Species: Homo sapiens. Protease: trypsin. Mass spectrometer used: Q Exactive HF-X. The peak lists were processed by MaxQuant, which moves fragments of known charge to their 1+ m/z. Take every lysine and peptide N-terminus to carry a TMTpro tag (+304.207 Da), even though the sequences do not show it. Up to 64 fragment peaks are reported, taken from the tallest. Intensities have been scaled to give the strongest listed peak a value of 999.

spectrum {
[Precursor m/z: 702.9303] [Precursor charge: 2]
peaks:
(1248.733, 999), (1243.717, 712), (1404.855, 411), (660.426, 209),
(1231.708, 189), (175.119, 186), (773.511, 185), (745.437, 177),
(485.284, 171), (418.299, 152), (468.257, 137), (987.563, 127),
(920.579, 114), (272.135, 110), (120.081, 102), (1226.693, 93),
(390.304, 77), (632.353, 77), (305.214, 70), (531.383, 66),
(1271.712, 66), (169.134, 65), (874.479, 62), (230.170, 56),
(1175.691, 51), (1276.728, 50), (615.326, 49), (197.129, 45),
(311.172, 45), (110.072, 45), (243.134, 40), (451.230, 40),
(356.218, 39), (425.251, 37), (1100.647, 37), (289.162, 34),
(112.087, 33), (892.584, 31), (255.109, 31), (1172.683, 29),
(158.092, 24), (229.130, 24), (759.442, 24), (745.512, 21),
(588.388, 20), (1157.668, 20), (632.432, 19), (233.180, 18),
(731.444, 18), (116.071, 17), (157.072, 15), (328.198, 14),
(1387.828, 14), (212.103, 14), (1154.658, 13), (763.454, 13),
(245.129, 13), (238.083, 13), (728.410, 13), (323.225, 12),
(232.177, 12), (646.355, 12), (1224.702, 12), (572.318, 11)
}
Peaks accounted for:
y1+ +R: 175.12
y2+ +N: 289.16
y4+ +PV: 485.28
y5+ +F: 632.35
y6+ +L: 745.44
y7+ +E: 874.48
y8+ +L: 987.56
b1+ +L: 418.30
b2+ +L: 531.38
b3+ +E: 660.43
b4+ +L: 773.51
b5+ +F: 920.58
y1-NH3+: 158.09
y2-NH3+: 272.14
y4-NH3+: 468.26
y5-NH3+: 615.33
y6-NH3+: 728.41
a1+: 390.30
a3+: 632.43
a4+: 745.51
a5+: 892.58
prec+: 1404.86
int. PVN: 311.17
int. LEL: 356.22
immonium R-NH3: 112.09
immonium F: 120.08
tag ion: 305.21
Proposed peptide: LLELFPVNR
Match confidence: high
Other contenders: none
PTMs: only the fixed ones; Elemental formula: C60[13C]7H110N14[15N]2O16; Precursor error: -0.1 ppm; Protein match: eIF5-mimic protein 1 (BZW2, Q9Y6E2); Measured neutral mass: 1403.846 Da; Order not fixed by the main ion series: P6-V7